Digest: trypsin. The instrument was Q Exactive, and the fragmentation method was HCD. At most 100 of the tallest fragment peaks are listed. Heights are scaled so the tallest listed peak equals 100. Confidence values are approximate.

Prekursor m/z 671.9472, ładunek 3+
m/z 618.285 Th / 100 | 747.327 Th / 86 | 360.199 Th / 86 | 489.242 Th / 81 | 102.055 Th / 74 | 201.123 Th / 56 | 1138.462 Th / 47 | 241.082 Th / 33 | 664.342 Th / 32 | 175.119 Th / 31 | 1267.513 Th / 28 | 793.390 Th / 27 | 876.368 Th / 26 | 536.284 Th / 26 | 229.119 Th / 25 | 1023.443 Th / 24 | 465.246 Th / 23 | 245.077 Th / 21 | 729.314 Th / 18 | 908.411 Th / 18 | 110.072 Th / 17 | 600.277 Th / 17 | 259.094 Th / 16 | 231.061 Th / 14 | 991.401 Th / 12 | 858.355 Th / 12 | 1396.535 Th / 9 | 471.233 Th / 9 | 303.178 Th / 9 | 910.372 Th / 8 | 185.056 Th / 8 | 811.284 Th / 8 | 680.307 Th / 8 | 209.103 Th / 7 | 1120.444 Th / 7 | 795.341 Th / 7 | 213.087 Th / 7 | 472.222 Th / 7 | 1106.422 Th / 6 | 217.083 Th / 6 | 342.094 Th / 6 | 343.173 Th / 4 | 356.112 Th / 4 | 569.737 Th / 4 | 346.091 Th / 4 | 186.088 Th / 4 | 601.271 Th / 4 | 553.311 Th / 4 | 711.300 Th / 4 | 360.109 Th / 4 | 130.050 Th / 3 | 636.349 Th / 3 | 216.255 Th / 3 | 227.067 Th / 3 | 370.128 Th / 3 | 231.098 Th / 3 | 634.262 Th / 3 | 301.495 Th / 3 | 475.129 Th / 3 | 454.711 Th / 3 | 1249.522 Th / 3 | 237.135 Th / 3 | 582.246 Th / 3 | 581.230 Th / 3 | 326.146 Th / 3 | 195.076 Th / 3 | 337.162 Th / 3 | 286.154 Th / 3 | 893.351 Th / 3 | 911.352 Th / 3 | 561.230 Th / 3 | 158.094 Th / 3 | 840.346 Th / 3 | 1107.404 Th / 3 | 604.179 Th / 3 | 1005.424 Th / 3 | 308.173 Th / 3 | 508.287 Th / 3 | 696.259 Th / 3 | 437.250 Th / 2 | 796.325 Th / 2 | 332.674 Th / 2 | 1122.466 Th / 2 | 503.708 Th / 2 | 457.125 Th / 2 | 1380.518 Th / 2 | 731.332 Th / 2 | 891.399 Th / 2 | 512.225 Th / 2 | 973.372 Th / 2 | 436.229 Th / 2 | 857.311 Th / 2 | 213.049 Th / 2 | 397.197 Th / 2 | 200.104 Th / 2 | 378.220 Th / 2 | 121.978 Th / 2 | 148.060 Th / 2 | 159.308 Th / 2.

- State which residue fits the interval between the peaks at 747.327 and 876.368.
  A difference of 129.041 is observed; it matches glutamate (E), residue mass 129.043.

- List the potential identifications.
  DLVHAQEDDDEEEEGQR 0.99

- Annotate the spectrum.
  y5: 618.285
y6: 747.327
y3: 360.199
y4: 489.242
immonium E: 102.055
a2: 201.123
b10: 1138.462
int(EE-H2O): 241.082
b6: 664.342
y1: 175.119
b11: 1267.513
b7: 793.390
y7: 876.368
b5: 536.284
b2: 229.119
b9: 1023.443
b4: 465.246
int(ED): 245.077
y6-H2O: 729.314
b8: 908.411
immonium H: 110.072
y5-H2O: 600.277
int(EE): 259.094
int(DD): 231.061
y8: 991.401
y7-H2O: 858.355
y4-H2O: 471.233
y2: 303.178
int(HA): 209.103
b10-H2O: 1120.444
y9: 1106.422
int(ED-CO): 217.083
y3-NH3: 343.173
b10²⁺: 569.737
int(DDD): 346.091
int(GQ): 186.088
a6: 636.349
int(ED-H2O): 227.067
int(EE-CO): 231.098
b11²⁺: 634.262
int(EDDD): 475.129
b8²⁺: 454.711
int(VH): 237.135
int(HAQ): 337.162
y2-NH3: 286.154
b16-H2O²⁺: 911.352
b10-NH3²⁺: 561.230
y1-NH3: 158.094
b9-H2O: 1005.424
int(VHA): 308.173
a5: 508.287
a4: 437.250
b6²⁺: 332.674
b9-NH3²⁺: 503.708
b9²⁺: 512.225
int(VHAQ): 436.229
b7²⁺: 397.197
int(AQ): 200.104